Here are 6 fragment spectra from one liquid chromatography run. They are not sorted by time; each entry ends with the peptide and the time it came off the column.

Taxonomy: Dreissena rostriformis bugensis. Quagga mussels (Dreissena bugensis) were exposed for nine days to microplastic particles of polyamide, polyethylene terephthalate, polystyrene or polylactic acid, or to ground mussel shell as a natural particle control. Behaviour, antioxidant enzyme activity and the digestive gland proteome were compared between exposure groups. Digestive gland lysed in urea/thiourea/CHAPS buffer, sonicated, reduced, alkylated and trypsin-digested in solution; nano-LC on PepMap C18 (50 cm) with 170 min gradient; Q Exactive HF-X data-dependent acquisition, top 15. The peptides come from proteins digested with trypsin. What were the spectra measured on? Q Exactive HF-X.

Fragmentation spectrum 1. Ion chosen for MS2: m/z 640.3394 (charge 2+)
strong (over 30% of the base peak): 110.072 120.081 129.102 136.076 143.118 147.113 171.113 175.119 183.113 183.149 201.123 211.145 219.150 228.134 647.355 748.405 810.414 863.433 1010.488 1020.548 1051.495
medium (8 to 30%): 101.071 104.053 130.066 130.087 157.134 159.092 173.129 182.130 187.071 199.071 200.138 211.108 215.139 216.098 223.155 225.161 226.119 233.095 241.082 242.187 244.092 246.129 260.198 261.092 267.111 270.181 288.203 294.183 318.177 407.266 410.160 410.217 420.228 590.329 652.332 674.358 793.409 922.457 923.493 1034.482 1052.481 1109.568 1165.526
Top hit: GIVFDTGGLC(cam)IK
Probability correct: 0.99
Assignments: a2 (143.118), immonium F (120.081), b2 (171.113), y1-H2O (129.102), y6 (647.355), y9 (1010.488), y8 (863.433), y7 (748.405), internal-GGL (228.134), y1 (147.113), b3 (270.181), y3 (420.228), y2 (260.198), internal-TGG (216.098), y1-NH3 (130.087), y5 (590.329), y10 (1109.568), a3 (242.187)
Eluted at 110.4 min

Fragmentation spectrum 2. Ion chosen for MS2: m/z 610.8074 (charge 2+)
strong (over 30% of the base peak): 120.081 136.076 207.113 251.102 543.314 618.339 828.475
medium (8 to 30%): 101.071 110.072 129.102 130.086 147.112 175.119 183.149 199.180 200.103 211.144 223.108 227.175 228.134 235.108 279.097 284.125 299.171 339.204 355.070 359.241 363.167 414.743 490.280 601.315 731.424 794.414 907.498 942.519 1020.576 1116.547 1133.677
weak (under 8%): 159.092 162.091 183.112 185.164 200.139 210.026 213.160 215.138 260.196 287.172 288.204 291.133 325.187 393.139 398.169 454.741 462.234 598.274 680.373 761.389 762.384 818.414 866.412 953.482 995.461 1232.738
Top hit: DYNPIQMAIR
Probability correct: 0.99
Assignments: a2 (251.102), y7 (828.475), immonium Y (136.076), y5 (618.339), y1 (175.119), y6 (731.424), b2 (279.097), y8 (942.519), internal-PI-CO (183.149), y4 (490.280), immonium Q (101.071), y7++ (414.743), y5-NH3 (601.315), internal-PIQ (339.204), y3 (359.241), internal-PI (211.144), internal-NPI (325.187), b3 (393.139), y2 (288.204)
Likely interfering peptide: SFYAQVIILNHPGEIK, 3+, precursor 610.34. Ions: y1 (147.112), b2 (235.108), y2 (260.196), b3 (398.169), y5 (543.314), y6 (680.373), y7 (794.414), y8 (907.498), y11 (1232.738)
Eluted at 103.5 min

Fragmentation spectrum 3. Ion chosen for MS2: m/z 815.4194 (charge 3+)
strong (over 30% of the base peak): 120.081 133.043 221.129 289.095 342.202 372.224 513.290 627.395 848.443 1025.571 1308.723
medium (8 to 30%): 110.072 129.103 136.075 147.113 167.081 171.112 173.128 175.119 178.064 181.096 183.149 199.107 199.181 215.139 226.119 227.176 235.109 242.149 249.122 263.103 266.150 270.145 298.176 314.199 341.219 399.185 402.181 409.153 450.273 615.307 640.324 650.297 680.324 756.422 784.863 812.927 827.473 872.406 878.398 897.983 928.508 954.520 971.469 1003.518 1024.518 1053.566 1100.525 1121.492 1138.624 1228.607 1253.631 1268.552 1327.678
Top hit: TFC(cam)QLVAPTVVKEVEQGADPQK
Probability correct: 0.99
Assignments: y3 (372.224), a2 (221.129), immonium C(cam) (133.043), immonium F (120.081), y16++ (848.443), y15++ (812.927), y1-H2O (129.103), internal-C(cam)QL (402.181), y10 (1100.525), y17++ (897.983), b2 (249.122), y11 (1228.607), internal-PTV (298.176), y12 (1327.678), y6 (615.307), y1 (147.113), y18++ (954.520), y9 (971.469), internal-QLV (341.219), b3 (409.153), b5 (650.297), internal-APT (270.145), y8 (872.406)
Eluted at 113.4 min

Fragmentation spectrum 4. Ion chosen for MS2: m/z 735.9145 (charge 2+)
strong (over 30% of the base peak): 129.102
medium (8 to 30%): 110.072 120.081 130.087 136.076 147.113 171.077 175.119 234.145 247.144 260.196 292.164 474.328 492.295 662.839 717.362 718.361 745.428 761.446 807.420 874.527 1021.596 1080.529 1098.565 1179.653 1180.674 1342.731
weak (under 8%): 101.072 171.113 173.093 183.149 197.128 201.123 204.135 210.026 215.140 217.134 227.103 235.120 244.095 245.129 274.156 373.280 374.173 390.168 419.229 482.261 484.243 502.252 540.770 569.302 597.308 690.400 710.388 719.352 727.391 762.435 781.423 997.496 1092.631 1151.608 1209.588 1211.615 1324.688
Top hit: KYSAFLASETLIK
Probability correct: 0.99
Assignments: y1-H2O (129.102), immonium F (120.081), y1 (147.113), y11 (1179.653), immonium Y (136.076), y7 (761.446), y2 (260.196), b2 (292.164), b10 (1098.565), y12 (1342.731), y9 (1021.596), y1-NH3 (130.087), y8 (874.527), b10-H2O (1080.529), y4 (474.328), y10 (1092.631), y6 (690.400), b11 (1211.615), b6 (710.388), b2-H2O (274.156), b12 (1324.688), internal-TL (215.140), internal-TL-H2O (197.128), b10-H2O++ (540.770), b5 (597.308), y3 (373.280), b7 (781.423), internal-SAFL (419.229), precursor-NH3++ (727.391), b9 (997.496)
Eluted at 86.8 min

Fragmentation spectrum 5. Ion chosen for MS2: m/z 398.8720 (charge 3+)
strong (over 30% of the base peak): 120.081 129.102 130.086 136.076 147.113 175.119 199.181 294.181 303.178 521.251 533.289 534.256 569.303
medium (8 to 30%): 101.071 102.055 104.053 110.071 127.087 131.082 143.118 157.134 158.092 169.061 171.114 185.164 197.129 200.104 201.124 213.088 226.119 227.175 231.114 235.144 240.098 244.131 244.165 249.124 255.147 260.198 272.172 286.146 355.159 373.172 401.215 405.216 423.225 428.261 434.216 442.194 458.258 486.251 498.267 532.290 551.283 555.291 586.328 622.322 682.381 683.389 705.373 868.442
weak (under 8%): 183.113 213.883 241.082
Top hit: DKELSAQEFK
Probability correct: 0.99
Assignments: y1-H2O (129.102), y1 (147.113), immonium F (120.081), y2 (294.181), y4-NH3 (534.256), y1-NH3 (130.086), y3-H2O (405.216), b3 (373.172), y4 (551.283), b2-H2O (226.119), immonium E (102.055), b3-H2O (355.159), b4 (486.251), b2 (244.131), y5 (622.322), immonium Q (101.071), a4 (458.258), y3 (423.225)
Eluted at 47.8 min

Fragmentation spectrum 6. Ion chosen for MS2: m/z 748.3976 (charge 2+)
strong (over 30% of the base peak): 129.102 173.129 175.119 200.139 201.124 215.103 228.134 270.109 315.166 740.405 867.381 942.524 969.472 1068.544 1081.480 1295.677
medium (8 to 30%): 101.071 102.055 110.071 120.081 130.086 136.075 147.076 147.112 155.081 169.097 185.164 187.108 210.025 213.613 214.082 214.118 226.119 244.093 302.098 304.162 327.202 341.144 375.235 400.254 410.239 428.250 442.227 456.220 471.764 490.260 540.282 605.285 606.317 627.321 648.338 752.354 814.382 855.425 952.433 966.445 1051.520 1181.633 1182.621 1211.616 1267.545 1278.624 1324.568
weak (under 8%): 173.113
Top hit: TVNLVNDLSHVER
Probability correct: 0.99
Assignments: y8 (969.472), b3 (315.166), a2 (173.129), y9 (1068.544), y6 (740.405), b2 (201.124), y1 (175.119), internal-NL (228.134), internal-NL-CO (200.139), y11 (1295.677), b4 (428.250), y5 (627.321), y7 (855.425), y10 (1181.633), a4 (400.254), immonium H (110.071), y4 (540.282), internal-VNL (327.202), y2 (304.162), y11++ (648.338), internal-LVND (442.227), b4-H2O (410.239), immonium E (102.055), internal-VN (214.118), y9-NH3 (1051.520)
Eluted at 81.3 min